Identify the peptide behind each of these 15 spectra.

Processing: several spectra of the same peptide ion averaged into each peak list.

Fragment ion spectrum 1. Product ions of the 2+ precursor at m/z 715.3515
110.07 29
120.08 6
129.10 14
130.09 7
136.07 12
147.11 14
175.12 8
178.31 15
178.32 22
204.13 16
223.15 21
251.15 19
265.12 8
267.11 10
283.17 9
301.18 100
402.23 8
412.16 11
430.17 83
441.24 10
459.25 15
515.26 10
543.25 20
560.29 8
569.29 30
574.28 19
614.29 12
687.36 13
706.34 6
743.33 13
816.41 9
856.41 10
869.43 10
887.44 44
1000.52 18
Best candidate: YEHIAELN(deam)GTPGK [99%]
Peaks accounted for: y1 +K 147.11 | y2 +G 204.13 | y3 +P 301.18 | y4 +T 402.23 | y5 +G 459.25 | y6 +N(deam) 574.28 | y7 +L 687.36 | y8 +E 816.41 | y9 +A 887.44 | y10 +I 1000.52 | y11^2 +H 569.29 | b3 +YEH 430.17 | b4 +I 543.25 | b5 +A 614.29 | b6 +E 743.33 | b7 +L 856.41 | y1-H2O 129.10 | y1-NH3 130.09 | y3-H2O 283.17 | y5-H2O 441.24 | y9-H2O 869.43 | y11-H2O^2 560.29 | b3-H2O 412.16 | a2 265.12 | a4 515.26 | p-H2O^2 706.34 | HI-CO internal 223.15 | HI internal 251.15 | EH internal 267.11 | Imm-H 110.07 | Imm-Y 136.07

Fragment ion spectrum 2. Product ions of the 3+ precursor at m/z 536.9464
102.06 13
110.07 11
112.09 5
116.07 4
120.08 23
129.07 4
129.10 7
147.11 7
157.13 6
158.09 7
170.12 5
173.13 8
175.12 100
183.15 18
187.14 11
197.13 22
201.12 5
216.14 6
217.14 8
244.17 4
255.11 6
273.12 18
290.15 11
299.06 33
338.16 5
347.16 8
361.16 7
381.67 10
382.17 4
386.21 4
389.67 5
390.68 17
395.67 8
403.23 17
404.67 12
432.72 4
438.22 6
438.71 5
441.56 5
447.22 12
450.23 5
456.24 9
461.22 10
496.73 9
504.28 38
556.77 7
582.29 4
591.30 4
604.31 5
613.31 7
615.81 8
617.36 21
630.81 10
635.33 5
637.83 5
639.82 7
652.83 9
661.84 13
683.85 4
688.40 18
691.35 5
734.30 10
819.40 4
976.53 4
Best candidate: ELPLTESLALTIDR and a potassium ion in place of a proton (+37.956 Da), position not fixed by the fragments [99%]
Peaks accounted for: y1 +R 175.12 | y2 +D 290.15 | y3 +I 403.23 | y4 +T 504.28 | y5 +L 617.36 | y6 +A 688.40 | y11^2 635.33 | y12^2 +P 683.85 | y12^3 456.24 | y1-NH3 158.09 | y2-NH3 273.12 | y3-NH3 386.21 | a1 102.06 | Imm-R-NH3 112.09

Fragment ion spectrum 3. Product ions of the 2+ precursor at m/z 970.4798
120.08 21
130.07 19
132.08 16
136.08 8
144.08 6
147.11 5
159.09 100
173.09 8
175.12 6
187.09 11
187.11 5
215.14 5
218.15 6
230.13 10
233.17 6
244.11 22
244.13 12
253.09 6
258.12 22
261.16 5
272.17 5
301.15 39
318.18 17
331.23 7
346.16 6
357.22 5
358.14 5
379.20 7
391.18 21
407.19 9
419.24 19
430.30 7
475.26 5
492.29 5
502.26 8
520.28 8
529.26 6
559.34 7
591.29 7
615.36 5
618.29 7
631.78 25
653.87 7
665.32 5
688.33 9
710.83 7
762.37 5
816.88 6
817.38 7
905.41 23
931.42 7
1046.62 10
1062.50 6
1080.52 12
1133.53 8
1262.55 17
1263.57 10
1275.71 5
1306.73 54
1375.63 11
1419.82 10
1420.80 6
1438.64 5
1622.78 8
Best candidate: WGFVGAPLHDPC(cam)TIAWL [90%]
Peaks accounted for: y2 +WL 318.18 | b2 +WG 244.11 | b3 +F 391.18 | b6 +VGA 618.29 | b10 1080.52 | b13 +PC(cam)T 1438.64 | b15 +IA 1622.78 | y12-H2O 1375.63 | y12-H2O^2 688.33 | b5-H2O 529.26 | b10-H2O 1062.50 | b13-H2O^2 710.83 | APLH internal 419.24 | Imm-F 120.08 | Imm-W 159.09

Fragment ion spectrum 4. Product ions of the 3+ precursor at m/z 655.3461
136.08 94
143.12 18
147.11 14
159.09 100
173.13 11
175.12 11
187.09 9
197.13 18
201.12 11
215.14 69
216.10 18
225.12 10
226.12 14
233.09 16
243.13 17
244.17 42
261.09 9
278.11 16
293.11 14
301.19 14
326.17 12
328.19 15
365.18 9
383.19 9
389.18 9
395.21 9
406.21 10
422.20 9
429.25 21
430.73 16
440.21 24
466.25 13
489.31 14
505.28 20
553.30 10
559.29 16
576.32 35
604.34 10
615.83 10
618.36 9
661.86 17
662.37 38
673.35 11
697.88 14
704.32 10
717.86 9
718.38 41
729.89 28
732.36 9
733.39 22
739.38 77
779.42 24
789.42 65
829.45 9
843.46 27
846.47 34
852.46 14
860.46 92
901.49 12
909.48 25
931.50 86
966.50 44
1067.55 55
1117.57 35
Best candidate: YN(deam)KVIDIWAAANDRVSK [99%]
Peaks accounted for: y1 +K 147.11 | y4 +RVS 489.31 | y5 +D 604.34 | y6 +N 718.38 | y7 +A 789.42 | y7^2 395.21 | y8 +A 860.46 | y8^2 430.73 | y9 +A 931.50 | y9^2 466.25 | y10 +W 1117.57 | y10^2 559.29 | y11^2 +I 615.83 | y12^2 +D 673.35 | y13^2 +I 729.89 | y14^2 +V 779.42 | b2-H2O 261.09 | b3-H2O 389.18 | b7-H2O 829.45 | VID internal 328.19 | Imm-Y 136.08 | Imm-W 159.09

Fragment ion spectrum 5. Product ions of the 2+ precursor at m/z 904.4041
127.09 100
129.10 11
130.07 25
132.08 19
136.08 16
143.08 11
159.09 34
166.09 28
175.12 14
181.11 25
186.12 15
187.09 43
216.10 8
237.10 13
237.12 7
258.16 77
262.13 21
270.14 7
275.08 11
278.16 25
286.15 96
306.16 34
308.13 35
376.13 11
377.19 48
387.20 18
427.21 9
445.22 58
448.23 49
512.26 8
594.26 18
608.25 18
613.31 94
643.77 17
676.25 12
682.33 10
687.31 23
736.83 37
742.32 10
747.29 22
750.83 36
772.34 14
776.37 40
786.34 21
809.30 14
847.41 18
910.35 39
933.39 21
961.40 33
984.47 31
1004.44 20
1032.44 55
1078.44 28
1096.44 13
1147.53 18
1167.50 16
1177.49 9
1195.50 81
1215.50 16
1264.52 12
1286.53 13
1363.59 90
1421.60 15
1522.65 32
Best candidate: VWTNC(cam)YHAYPAHAAF [99%]
Peaks accounted for: y1 +F 166.09 | y2 +A 237.12 | y4 +HA 445.22 | y6 +PA 613.31 | y7 +Y 776.37 | y8 +A 847.41 | y9 +H 984.47 | y10 +Y 1147.53 | y12 +NC(cam) 1421.60 | y13 +T 1522.65 | b2 +VW 286.15 | b3 +T 387.20 | b7 961.40 | b8 +A 1032.44 | b9 +Y 1195.50 | b11 +PA 1363.59 | b12^2 +H 750.83 | b13^2 +A 786.34 | y4-H2O 427.21 | b9-H2O 1177.49 | b12-NH3^2 742.32 | a2 258.16 | a7 933.39 | a8 1004.44 | a9 1167.50 | AA internal 143.08 | TN internal 216.10 | NC(cam) internal 275.08 | PAH internal 306.16 | TNC(cam) internal 376.13 | PAHA internal 377.19 | PAHAA internal 448.23 | Imm-Y 136.08 | Imm-W 159.09

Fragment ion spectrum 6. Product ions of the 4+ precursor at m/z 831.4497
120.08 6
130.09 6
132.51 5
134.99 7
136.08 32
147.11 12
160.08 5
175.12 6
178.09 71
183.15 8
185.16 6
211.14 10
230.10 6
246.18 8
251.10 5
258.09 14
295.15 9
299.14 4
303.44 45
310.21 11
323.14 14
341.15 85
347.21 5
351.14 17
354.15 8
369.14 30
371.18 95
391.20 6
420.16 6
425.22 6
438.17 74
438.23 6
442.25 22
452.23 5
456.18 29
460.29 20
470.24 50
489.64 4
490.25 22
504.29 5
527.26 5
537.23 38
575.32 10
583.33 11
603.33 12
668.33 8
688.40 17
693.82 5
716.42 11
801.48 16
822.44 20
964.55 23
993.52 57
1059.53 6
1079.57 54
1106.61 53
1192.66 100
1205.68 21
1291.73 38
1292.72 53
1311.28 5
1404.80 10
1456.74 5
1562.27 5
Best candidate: WNGIGFVIQAYQKRC(cam)PLVIDYLIDLATR [90%]
Peaks accounted for: y1 +R 175.12 | y3 +AT 347.21 | y4 +L 460.29 | y5 +D 575.32 | y6 +I 688.40 | y7 +L 801.48 | y8 +Y 964.55 | y9 +D 1079.57 | y10 +I 1192.66 | y11 +V 1291.73 | y12 +L 1404.80 | b14-H2O^2 822.44 | PLV internal 310.21 | C(cam)PL internal 371.18 | C(cam)PLV internal 470.24 | Imm-F 120.08 | Imm-Y 136.08 | y11 isotope 1292.72

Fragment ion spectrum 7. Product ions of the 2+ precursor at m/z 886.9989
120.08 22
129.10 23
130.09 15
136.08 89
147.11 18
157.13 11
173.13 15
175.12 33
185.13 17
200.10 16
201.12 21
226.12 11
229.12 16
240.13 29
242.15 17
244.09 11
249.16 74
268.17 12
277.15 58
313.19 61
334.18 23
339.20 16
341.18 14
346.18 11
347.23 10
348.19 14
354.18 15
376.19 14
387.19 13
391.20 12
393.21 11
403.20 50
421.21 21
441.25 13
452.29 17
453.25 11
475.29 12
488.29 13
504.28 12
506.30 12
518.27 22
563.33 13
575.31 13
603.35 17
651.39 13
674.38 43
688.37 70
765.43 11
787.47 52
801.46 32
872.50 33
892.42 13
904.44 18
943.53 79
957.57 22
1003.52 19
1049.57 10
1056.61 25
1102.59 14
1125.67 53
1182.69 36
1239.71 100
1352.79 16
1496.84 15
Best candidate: YLGSIGGPAAVLAQQSIK [99%]
Peaks accounted for: y1 +K 147.11 | y3 +SI 347.23 | y4 +Q 475.29 | y5 +Q 603.35 | y6 +A 674.38 | y7 +L 787.47 | y9 +AV 957.57 | y11 +PA 1125.67 | y11^2 563.33 | y12 +G 1182.69 | y13 +G 1239.71 | y14 +I 1352.79 | y16 +GS 1496.84 | b2 +YL 277.15 | b3 +G 334.18 | b4 +S 421.21 | y1-H2O 129.10 | y1-NH3 130.09 | y10-NH3^2 506.30 | b4-H2O 403.20 | a2 249.16 | a4 393.21 | LA-CO internal 157.13 | SI-CO internal 173.13 | LA internal 185.13 | AQ internal 200.10 | SI internal 201.12 | GPA internal 226.12 | PAA internal 240.13 | AAV internal 242.15 | LAQ internal 313.19 | PAAV internal 339.20 | LAQQ internal 441.25 | PAAVL internal 452.29 | Imm-Y 136.08

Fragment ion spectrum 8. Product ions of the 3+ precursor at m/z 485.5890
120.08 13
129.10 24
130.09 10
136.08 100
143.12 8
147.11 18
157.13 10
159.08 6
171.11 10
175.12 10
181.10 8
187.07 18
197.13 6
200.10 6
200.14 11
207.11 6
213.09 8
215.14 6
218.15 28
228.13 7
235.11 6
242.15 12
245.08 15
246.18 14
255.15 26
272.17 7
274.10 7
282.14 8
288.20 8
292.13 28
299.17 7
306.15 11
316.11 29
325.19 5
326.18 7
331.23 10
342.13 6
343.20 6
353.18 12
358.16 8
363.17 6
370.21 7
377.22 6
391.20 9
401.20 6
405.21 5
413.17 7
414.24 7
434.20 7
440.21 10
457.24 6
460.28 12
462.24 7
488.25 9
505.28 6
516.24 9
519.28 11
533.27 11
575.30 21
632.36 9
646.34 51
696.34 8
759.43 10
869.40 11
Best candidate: YQVAAYLADEIAK [99%]
Peaks accounted for: y1 +K 147.11 | y2 +A 218.15 | y3 +I 331.23 | y4 +E 460.28 | y5 +D 575.30 | y6 +A 646.34 | y7 +L 759.43 | b2 +YQ 292.13 | b3 +V 391.20 | b4 +A 462.24 | b5 +A 533.27 | b6 +Y 696.34 | y1-H2O 129.10 | y1-NH3 130.09 | y2-H2O 200.14 | b5-NH3 516.24 | a5 505.28 | VA-CO internal 143.12 | AD-CO internal 159.08 | VA internal 171.11 | AD internal 187.07 | AY-CO internal 207.11 | QV internal 228.13 | AY internal 235.11 | VAA internal 242.15 | DE internal 245.08 | QVA internal 299.17 | AAY internal 306.15 | ADE internal 316.11 | DEI internal 358.16 | QVAA internal 370.21 | VAAY internal 405.21 | Imm-Y 136.08

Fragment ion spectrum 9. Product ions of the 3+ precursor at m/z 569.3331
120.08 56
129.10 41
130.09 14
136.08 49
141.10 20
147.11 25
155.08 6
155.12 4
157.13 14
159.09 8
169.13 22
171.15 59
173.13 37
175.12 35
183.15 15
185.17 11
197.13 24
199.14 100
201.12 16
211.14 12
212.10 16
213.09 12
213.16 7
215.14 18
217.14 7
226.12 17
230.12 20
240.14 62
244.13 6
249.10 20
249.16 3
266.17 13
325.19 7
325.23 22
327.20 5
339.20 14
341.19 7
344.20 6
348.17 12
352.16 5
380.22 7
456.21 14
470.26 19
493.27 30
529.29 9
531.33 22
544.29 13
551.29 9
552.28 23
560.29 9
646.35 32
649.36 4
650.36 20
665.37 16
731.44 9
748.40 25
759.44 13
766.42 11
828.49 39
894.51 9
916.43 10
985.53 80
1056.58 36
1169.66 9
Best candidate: VVVPAAIAPEIN(deam)DKIR [99%]
Peaks accounted for: y1 +R 175.12 | y4 +DKI 531.33 | y4^2 266.17 | y5 +N(deam) 646.35 | y6 +I 759.44 | y6^2 380.22 | y8 +PE 985.53 | y8^2 493.27 | y9 +A 1056.58 | y10 +I 1169.66 | y13^3 +PAA 470.26 | b2 +VV 199.14 | a2 171.15 | PAA internal 240.14 | AAIA internal 327.20 | VPAA internal 339.20

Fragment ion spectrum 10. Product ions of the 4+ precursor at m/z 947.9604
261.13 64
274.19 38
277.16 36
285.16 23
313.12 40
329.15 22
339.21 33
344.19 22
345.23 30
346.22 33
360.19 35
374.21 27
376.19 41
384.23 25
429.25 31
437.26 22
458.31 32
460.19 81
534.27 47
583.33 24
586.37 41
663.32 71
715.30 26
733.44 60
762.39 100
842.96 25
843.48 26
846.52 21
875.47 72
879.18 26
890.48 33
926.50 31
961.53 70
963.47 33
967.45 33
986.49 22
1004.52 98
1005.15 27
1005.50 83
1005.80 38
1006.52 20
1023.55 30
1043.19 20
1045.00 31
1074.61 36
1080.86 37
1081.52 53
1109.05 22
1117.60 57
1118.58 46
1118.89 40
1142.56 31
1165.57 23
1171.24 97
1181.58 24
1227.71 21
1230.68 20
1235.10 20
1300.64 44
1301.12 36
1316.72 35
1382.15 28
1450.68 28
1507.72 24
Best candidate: YISALN(deam)IIHYMHDKYSYEASLMALHDRDVYR [90%]
Peaks accounted for: y3 +VYR 437.26 | y16^2 963.47 | y17^2 +Y 1045.00 | y18^2 +K 1109.05 | y20^2 +HD 1235.10 | y22^2 +YM 1382.15 | y23^2 +H 1450.68 | y23^3 967.45 | y24^3 +I 1005.15 | y27^3 +LN(deam)I 1118.89 | y28^3 +A 1142.56 | b2 +YI 277.16 | y4-H2O 534.27 | LMAL internal 429.25 | y24^3 isotope 1005.50

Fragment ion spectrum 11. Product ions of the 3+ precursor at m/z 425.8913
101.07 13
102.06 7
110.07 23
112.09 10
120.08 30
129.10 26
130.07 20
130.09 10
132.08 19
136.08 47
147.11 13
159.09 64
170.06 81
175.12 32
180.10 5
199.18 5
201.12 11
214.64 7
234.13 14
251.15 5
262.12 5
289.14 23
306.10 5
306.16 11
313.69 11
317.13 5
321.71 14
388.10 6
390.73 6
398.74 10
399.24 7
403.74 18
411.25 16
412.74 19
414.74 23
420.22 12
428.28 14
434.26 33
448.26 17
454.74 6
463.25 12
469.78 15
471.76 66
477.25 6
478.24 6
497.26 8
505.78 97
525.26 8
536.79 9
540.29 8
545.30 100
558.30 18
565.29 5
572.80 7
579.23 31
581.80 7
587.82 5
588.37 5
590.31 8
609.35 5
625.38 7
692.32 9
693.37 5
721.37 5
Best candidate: WFNGETIPRR [99%]
Peaks accounted for: y1 +R 175.12 | y3 +PR 428.28 | y3^2 214.64 | y5^2 +TI 321.71 | y7^2 +GE 414.74 | y8^2 +N 471.76 | y9^2 +F 545.30 | y3-NH3 411.25 | y5-NH3 625.38 | y8-NH3^2 463.25 | y9-NH3^2 536.79 | a2 306.16 | p-NH3^3 420.22 | Imm-E 102.06 | Imm-R-NH3 112.09 | Imm-F 120.08 | Imm-W 159.09

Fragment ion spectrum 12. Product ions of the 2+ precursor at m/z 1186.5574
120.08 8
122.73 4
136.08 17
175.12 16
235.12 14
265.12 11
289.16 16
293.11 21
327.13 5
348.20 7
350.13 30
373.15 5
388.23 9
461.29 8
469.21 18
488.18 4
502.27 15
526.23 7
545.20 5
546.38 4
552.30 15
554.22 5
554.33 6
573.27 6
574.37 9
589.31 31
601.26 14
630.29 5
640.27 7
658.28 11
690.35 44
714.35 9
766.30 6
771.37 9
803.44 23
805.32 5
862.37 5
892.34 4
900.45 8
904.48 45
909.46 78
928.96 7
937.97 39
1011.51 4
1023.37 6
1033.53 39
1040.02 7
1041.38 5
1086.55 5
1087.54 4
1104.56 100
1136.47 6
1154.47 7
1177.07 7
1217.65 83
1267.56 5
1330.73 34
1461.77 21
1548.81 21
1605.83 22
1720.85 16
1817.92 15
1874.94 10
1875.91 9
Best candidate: YEGFGPN(deam)GSMIIAETLTSN(deam)VNR [98%]
Peaks accounted for: y1 +R 175.12 | y2 +N 289.16 | y3 +V 388.23 | y18 1875.91 | b2 +YE 293.11 | b3 +G 350.13 | b5 +FG 554.22 | b7 +PN(deam) 766.30 | b12 1267.56 | y10-H2O 1087.54 | b8-H2O 805.32 | b9-H2O 892.34 | b10-H2O 1023.37 | b11-H2O 1136.47 | a2 265.12 | a5 526.23 | Imm-F 120.08 | Imm-Y 136.08

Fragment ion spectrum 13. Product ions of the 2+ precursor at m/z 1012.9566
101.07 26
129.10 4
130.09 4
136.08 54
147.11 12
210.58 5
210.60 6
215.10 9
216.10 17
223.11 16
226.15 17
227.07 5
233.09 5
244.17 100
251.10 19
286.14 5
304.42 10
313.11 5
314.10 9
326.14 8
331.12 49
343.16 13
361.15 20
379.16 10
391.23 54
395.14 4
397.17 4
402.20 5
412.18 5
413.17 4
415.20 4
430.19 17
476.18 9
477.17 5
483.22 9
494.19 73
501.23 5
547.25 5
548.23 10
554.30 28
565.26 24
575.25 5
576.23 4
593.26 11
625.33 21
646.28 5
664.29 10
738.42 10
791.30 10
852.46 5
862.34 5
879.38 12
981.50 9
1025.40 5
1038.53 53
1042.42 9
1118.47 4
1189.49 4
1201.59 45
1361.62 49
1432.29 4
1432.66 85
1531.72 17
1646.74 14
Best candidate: YSQDVAC(cam)YGENLAYFPK [99%]
Peaks accounted for: y1 +K 147.11 | y2 +P 244.17 | y3 +F 391.23 | y4 +Y 554.30 | y5 +A 625.33 | y6 +L 738.42 | y7 +N 852.46 | y8 +E 981.50 | y9 +G 1038.53 | y10 +Y 1201.59 | y11 +C(cam) 1361.62 | y12 +A 1432.66 | y13 +V 1531.72 | y14 +D 1646.74 | b2 +YS 251.10 | b3 +Q 379.16 | b4 +D 494.19 | b5 +V 593.26 | b6 +A 664.29 | y1-H2O 129.10 | y1-NH3 130.09 | y2-H2O 226.15 | b2-H2O 233.09 | b3-H2O 361.15 | b4-H2O 476.18 | b4-NH3 477.17 | b5-H2O 575.25 | b5-NH3 576.23 | b6-H2O 646.28 | a2 223.11 | a5 565.26 | DV internal 215.10 | SQ internal 216.10 | DVA internal 286.14 | SQD-H2O internal 313.11 | SQD internal 331.12 | QDV internal 343.16 | AC(cam)Y internal 395.14 | SQDV internal 430.19 | Imm-Q 101.07 | Imm-Y 136.08

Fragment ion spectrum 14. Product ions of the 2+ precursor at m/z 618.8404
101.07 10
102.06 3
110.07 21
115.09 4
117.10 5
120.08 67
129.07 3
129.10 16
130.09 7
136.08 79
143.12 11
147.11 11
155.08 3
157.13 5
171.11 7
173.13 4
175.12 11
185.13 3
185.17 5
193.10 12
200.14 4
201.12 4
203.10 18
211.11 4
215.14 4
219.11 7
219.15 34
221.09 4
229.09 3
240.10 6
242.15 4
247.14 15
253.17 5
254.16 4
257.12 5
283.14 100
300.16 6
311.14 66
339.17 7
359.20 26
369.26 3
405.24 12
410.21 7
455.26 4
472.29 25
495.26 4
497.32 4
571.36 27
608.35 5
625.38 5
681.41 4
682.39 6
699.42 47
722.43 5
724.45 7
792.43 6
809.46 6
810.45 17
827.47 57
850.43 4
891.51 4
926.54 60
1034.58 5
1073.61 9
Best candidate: YFVQQVIRPS [99%]
Peaks accounted for: y2 +PS 203.10 | y3 +R 359.20 | y4 +I 472.29 | y5 +V 571.36 | y6 +Q 699.42 | y7 +Q 827.47 | y8 +V 926.54 | y9 +F 1073.61 | b2 +YF 311.14 | b3 +V 410.21 | b8 1034.58 | y4-NH3 455.26 | y6-H2O 681.41 | y6-NH3 682.39 | y7-H2O 809.46 | y7-NH3 810.45 | y7-H2O^2 405.24 | a2 283.14 | FV-CO internal 219.15 | FV internal 247.14 | RP internal 254.16 | QQ internal 257.12 | VIR internal 369.26 | QVIR internal 497.32 | Imm-Q 101.07 | Imm-F 120.08 | Imm-Y 136.08

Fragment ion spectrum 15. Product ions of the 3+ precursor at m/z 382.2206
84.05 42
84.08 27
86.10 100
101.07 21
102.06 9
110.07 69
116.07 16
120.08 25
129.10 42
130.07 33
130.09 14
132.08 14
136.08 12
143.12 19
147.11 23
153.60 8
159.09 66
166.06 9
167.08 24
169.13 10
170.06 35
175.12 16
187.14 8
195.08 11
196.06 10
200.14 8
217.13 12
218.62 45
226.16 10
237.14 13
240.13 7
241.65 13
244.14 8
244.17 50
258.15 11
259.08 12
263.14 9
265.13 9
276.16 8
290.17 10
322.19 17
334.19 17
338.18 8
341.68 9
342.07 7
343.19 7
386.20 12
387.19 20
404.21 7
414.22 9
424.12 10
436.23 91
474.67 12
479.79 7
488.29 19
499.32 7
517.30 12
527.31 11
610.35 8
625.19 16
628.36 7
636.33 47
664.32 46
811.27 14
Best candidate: WRALTLQEK [99%]
Peaks accounted for: y1 +K 147.11 | y2 +E 276.16 | y3 +Q 404.21 | y4 +L 517.30 | y8^2 479.79 | b2 +WR 343.19 | b3 +A 414.22 | b4 +L 527.31 | b5 +T 628.36 | y1-H2O 129.10 | y1-NH3 130.09 | y2-H2O 258.15 | y3-H2O 386.20 | y3-NH3 387.19 | b5-H2O 610.35 | a4 499.32 | Imm-E-H2O 84.05 | Imm-K-NH3 84.08 | Imm-L/I 86.10 | Imm-Q 101.07 | Imm-E 102.06 | Imm-W 159.09

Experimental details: Biological source: Escherichia coli. Fragmented using HCD.